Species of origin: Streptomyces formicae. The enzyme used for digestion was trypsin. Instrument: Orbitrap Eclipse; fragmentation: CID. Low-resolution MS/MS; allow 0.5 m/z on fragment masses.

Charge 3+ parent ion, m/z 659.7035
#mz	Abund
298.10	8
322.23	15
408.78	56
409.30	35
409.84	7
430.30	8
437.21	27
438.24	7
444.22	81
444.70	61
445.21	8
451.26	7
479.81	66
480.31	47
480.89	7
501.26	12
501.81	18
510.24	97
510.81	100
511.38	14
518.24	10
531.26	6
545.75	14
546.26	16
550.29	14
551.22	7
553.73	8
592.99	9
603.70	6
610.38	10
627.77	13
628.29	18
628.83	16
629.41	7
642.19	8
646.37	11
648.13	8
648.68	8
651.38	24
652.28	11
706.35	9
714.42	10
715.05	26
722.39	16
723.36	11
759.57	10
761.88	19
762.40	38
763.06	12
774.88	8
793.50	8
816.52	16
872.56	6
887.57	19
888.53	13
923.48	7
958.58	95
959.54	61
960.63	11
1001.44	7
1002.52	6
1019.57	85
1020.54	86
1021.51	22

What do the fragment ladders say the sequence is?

The neutral mass is 1976.089 Da for the 3+ precursor at m/z 659.7035.

y series, reading in from the C-terminus, initial value water plus a proton (19.018):
y2 322.23: +303.21 = tentatively F + R, or M(+15.99) + R, order unknown
y3 437.21: +114.98 = D
y4 550.29: +113.08 = L/I
y5 651.38: +101.09 = T
y6 722.39: +71.01 = A
y7 793.50: +71.11 = A
y9 1019.57: +226.07 = tentatively E + P, or L/I + L/I, order unknown
Step from the final y ion to the whole peptide (MH+): 957.53 = a stretch that the mass alone does not identify

The b ladder begins at 1.007 (a proton) and is read from the N-terminus:
b2 531.26: +530.25 = tentatively E + P, or L/I + L/I, after taking off the terminal +304.21, order unknown
b3 646.37: +115.11 = D
b4 759.57: +113.20 = L/I
b5 816.52: +56.95 = G
b6 887.57: +71.05 = A
b7 958.58: +71.01 = A

Combined: <530.25>DLGAA<226.07>AATLD<303.21>. These steps give only the mass of each gap. L = Leu or Ile.

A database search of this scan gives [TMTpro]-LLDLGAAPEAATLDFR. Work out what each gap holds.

530.25 = [TMTpro]-LL (calculated 530.375)
226.07 = PE (calculated 226.095)
303.21 = FR (calculated 303.170)
The peptide's calculated mass is 1976.090 Da.

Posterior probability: 99%
Fragment matches: 322.23 -> y2 | 408.78 -> b5++ | 437.21 -> y3 | 438.24 -> y3 13C | 479.81 -> b7++ | 510.24 -> y9++ | 531.26 -> b2 | 546.26 -> y10++ | 550.29 -> y4 | 592.99 -> b9++ | 628.83 -> b10++ | 646.37 -> b3 | 651.38 -> y5 | 652.28 -> y5 13C | 714.42 -> b12++ | 722.39 -> y6 | 759.57 -> b4 | 793.50 -> y7 | 816.52 -> b5 | 887.57 -> b6 | 888.53 -> b6 13C | 958.58 -> b7 | 959.54 -> b7 13C | 1001.44 -> y9-H2O | 1019.57 -> y9